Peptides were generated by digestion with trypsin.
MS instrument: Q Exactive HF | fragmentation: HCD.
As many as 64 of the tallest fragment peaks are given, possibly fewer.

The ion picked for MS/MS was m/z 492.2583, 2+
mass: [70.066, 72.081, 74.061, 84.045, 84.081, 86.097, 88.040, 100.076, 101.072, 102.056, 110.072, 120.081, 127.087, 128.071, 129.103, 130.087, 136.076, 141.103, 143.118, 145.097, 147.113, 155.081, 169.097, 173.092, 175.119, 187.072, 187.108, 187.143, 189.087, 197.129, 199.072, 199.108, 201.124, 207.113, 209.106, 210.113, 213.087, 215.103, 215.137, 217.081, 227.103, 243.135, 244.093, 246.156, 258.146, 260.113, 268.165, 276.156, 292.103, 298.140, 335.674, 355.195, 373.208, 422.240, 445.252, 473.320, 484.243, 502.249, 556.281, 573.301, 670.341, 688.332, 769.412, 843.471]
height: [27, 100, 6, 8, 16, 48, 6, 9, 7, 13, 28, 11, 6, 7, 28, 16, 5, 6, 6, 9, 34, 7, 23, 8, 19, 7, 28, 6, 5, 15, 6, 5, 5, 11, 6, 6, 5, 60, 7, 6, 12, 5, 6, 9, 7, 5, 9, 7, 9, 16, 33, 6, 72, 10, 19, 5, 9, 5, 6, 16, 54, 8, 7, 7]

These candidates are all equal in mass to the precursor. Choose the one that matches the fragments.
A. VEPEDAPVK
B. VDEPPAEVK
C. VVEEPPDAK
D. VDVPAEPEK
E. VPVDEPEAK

D
Counting the matched b and y ions gives 1 for A, 3 for B, 1 for C, 8 for D and 2 for E.

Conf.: 99%
Peak labels: immonium P at 70.07 | immonium V at 72.08 | immonium E-H2O at 84.05 | immonium K-NH3 at 84.08 | immonium D at 88.04 | immonium E at 102.06 | y1-H2O at 129.10 | y1-NH3 at 130.09 | internal PA-CO at 141.10 | y1 at 147.11 | internal PA at 169.10 | a2 at 187.11 | internal VP at 197.13 | internal EP-CO at 199.11 | b2 at 215.10 | internal EP at 227.10 | y2-H2O at 258.15 | internal VPA at 268.17 | y2 at 276.16 | internal PAE at 298.14 | y6++ at 335.67 | y3-H2O at 355.20 | y3 at 373.21 | y4-H2O at 484.24 | y4 at 502.25 | y6 at 670.34 | y7 at 769.41